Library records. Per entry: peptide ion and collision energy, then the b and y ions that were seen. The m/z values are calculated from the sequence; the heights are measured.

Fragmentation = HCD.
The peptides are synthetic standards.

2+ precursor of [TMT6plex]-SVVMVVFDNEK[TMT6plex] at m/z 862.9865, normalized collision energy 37
(317.202 56%) (b1)
(376.276 65%) (y1)
(416.271 68%) (b2)
(505.318 15%) (y2)
(515.339 89%) (b3)
(619.361 73%) (y3)
(646.380 100%) (b4)
(734.388 24%) (y4)
(745.448 75%) (b5)
(844.516 47%) (b6)
(881.457 48%) (y5)
(980.525 42%) (y6)
(991.585 7%) (b7)
(1079.593 18%) (y7)
(1106.612 21%) (b8)
(1210.634 25%) (y8)
(1309.702 15%) (y9)

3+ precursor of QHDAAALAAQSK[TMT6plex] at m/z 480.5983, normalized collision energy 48
(266.125 14%) (b2)
(376.276 87%) (y1)
(381.152 17%) (b3)
(452.189 7%) (b4)
(463.308 100%) (y2)
(523.226 23%) (b5)
(591.366 23%) (y3)
(594.263 48%) (b6)
(662.403 5%) (y4)
(707.347 11%) (b7)

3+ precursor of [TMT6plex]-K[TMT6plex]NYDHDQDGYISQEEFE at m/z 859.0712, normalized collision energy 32
(148.060 16%) (y1)
(295.129 37%) (y2)
(424.171 1%) (y3)
(490.284 16%) (b4^2)
(553.214 2%) (y4)
(558.814 9%) (b5^2)
(587.428 4%) (b1)
(616.327 37%) (b6^2)
(680.357 14%) (b7^2)
(701.471 2%) (b2)
(737.870 52%) (b8^2)
(766.381 53%) (b9^2)
(847.912 100%) (b10^2)
(904.454 39%) (b11^2)
(947.970 11%) (b12^2)
(979.561 15%) (b4)
(1012.000 7%) (b13^2)
(1076.521 9%) (b14^2)
(1116.620 2%) (b5)
(1141.042 8%) (b15^2)
(1231.647 3%) (b6)